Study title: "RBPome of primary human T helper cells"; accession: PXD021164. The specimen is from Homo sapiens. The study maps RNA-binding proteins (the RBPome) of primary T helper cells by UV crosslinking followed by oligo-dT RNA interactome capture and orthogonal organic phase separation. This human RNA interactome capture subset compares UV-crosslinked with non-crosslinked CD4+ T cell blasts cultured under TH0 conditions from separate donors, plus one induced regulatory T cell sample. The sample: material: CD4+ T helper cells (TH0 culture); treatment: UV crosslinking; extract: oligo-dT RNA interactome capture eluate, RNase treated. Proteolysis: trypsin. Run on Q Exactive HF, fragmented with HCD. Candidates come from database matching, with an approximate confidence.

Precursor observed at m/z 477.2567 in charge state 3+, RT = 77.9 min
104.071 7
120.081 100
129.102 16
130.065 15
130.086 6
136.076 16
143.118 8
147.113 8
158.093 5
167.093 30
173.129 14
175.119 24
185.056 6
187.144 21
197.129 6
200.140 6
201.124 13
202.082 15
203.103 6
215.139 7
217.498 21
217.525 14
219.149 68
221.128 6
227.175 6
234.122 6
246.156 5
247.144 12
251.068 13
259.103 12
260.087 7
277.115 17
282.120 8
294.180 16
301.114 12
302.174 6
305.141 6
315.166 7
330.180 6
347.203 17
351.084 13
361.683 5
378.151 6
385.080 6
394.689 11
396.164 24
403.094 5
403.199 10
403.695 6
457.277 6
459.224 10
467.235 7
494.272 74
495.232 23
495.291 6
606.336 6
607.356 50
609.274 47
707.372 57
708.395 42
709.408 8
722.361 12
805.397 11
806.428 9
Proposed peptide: H[Carbamidomethyl]SNVNLTIFTAR [medium, 65%] / [Carbamidomethyl]-HSNVNLTIFTAR [very low, 10%]
The peaks do not settle the modification site.
Measured neutral mass: 1428.748 Da
Assignments under the best match: 120.081 immonium F; 158.093 y1-NH3; 167.093 a1; 175.119 y1; 187.144 int(LT-CO); 197.129 int(LT-H2O); 202.082 int(SN); 215.139 int(LT); 246.156 y2; 282.120 b2; 305.141 b5^2; 330.180 y3-NH3; 347.203 y3; 361.683 b6^2; 378.151 b3-H2O; 396.164 b3; 403.199 b7-H2O^2; 403.695 b7-NH3^2; 467.235 a4; 494.272 y4; 495.232 b4; 607.356 y5; 609.274 b5; 708.395 y6; 722.361 b6; 805.397 b7-H2O